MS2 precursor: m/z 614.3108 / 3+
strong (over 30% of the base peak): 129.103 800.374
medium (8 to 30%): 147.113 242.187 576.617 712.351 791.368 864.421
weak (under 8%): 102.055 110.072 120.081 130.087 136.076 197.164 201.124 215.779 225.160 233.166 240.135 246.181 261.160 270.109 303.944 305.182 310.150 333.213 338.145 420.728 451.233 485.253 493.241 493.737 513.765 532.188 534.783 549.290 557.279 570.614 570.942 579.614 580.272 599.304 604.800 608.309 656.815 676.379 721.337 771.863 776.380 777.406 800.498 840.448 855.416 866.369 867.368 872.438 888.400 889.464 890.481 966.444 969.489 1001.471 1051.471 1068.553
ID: LKGTEDEVEKYSESVK
Est. probability: 99%
Chemical formula: C79H129N19O31 | Precursor error: +0.2 ppm | Matched intensity: 77% | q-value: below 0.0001 | Measured neutral mass: 1839.911 Da
Assignments: imm E = 102.055 | y(1)-H2O = 129.103 | y(1)-NH3 = 130.087 | imm Y = 136.076 | y(1) = 147.113 | b(2)-NH3 = 225.160 | b(2) = 242.187 | y(2) = 246.181 | y(3) = 333.213 | y(7)^2 = 420.728 | y(8)^2 = 485.253 | y(9)^2 = 534.783 | y(5) = 549.290 | y(15)^3 = 576.617 | y(10)^2 = 599.304 | p-H2O^3 = 608.309 | y(11)^2 = 656.815 | y(6) = 712.351 | y(12)^2 = 721.337 | y(13)^2 = 771.863 | y(14)-H2O^2 = 791.368 | y(14)^2 = 800.374 | y(7) = 840.448 | b(8)-NH3 = 855.416 | y(15)^2 = 864.421 | b(8) = 872.438 | y(8) = 969.489 | b(9) = 1001.471 | y(9) = 1068.553

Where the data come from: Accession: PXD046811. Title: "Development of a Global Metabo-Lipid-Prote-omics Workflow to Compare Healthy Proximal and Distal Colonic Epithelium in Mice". Species sampled: Mus musculus. Proteins were subjected to digestion with trypsin. Peptides were fragmented with HCD and the spectra were recorded on Q Exactive HF-X.